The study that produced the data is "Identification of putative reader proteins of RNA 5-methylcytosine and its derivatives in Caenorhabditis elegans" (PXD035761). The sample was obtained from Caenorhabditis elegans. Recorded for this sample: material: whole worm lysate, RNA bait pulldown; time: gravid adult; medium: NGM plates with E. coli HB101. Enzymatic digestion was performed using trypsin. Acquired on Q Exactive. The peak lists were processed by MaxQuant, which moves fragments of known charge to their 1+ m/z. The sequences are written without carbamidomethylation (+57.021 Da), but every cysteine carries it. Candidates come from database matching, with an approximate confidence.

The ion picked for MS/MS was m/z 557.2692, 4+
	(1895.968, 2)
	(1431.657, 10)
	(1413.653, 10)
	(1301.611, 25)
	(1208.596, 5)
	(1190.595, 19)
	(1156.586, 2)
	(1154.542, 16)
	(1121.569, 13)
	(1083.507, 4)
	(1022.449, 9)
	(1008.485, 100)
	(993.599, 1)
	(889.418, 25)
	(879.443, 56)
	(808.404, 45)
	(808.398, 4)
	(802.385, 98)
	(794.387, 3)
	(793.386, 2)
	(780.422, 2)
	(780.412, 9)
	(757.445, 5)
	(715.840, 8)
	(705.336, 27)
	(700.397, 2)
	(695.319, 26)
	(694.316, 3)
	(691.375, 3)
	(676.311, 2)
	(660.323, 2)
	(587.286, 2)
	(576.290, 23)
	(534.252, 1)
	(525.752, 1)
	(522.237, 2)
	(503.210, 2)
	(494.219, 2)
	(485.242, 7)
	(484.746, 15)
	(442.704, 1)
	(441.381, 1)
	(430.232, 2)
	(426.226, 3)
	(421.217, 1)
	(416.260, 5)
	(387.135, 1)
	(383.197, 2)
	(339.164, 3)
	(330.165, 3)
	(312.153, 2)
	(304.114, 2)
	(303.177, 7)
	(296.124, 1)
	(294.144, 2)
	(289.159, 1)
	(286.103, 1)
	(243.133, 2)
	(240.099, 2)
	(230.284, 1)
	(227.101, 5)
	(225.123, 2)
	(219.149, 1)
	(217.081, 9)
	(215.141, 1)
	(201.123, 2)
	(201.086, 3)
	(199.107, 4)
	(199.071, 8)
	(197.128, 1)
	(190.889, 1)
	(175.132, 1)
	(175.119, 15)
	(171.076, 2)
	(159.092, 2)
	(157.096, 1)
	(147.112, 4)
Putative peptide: HRAESNLAELSESPECLQR (secure)
Bond coverage: 13 of 18
Protein's organism: Caenorhabditis elegans
Matched peaks: y_1 = 175.12 | internal ES-H2O = 199.07 | internal PE-CO = 199.11 | internal AE = 201.09 | internal LS = 201.12 | internal EL-CO = 215.14 | internal ES = 217.08 | internal EL-H2O = 225.12 | internal PE = 227.10 | internal EL = 243.13 | internal SES-H2O = 286.10 | y_2 = 303.18 | internal SES = 304.11 | internal ELS-H2O = 312.15 | internal ELS = 330.17 | internal PEC = 387.14 | y_3 = 416.26 | y_4 = 576.29 | b_12-H2O++ = 660.32 | b_6 = 695.32 | y_5 = 705.34 | a_7 = 780.41 | y_6 = 802.39 | b_7 = 808.40 | b_8 = 879.44 | y_7 = 889.42 | b_9 = 1008.49 | b_10 = 1121.57 | b_11-H2O = 1190.60 | b_11 = 1208.60